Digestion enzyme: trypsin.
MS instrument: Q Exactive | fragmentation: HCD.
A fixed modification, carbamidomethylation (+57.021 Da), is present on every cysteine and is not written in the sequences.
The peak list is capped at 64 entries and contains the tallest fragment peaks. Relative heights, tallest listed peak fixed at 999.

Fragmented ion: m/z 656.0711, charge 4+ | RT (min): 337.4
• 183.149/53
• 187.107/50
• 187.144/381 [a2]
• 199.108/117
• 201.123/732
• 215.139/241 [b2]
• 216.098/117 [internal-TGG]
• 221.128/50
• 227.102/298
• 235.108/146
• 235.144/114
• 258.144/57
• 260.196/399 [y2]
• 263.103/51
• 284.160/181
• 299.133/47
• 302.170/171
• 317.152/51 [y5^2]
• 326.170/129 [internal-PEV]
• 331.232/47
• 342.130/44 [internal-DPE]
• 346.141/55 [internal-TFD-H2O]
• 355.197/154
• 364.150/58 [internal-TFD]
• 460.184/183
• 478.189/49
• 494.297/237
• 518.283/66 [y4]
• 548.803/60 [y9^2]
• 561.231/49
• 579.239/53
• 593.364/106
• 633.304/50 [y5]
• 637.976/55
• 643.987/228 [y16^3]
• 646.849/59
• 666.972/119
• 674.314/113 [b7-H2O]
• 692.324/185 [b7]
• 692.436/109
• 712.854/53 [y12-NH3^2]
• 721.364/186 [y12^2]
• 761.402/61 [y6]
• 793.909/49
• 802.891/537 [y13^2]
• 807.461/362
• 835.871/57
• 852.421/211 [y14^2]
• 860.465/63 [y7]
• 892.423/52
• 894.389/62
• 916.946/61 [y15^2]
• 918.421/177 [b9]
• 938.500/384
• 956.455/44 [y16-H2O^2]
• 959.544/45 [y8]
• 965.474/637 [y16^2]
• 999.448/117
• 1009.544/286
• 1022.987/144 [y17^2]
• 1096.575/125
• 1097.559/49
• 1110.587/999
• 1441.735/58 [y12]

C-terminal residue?
That is lysine (K).

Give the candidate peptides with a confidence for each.
ITGGTFDPEVYESEHVVKDEEIK 99%
Further peaks fit a co-eluting peptide: TVTAMDVVYALK/2 at m/z 655.86, with b2 201.123, b3 302.170, y3 331.232, y4 494.297, y5 593.364, y6 692.436, y7 807.461, y8 938.500, y9 1009.544, y10 1110.587